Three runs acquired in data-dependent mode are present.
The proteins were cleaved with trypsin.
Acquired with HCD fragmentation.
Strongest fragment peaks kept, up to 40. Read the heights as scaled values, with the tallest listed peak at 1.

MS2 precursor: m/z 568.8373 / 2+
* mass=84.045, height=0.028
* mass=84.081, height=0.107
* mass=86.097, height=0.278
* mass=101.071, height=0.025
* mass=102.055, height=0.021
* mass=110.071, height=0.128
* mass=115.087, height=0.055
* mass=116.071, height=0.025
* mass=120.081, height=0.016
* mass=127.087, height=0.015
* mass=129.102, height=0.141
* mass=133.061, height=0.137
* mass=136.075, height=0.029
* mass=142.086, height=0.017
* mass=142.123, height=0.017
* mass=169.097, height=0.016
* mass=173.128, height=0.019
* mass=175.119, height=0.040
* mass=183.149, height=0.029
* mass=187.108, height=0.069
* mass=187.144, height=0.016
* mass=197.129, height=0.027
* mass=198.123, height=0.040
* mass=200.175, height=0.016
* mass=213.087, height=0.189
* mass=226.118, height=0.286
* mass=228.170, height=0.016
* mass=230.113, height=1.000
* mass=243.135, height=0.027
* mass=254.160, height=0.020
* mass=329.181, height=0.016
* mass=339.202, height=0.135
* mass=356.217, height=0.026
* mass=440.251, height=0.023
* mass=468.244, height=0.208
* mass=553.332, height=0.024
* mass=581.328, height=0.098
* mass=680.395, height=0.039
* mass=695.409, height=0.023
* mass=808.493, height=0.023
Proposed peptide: none found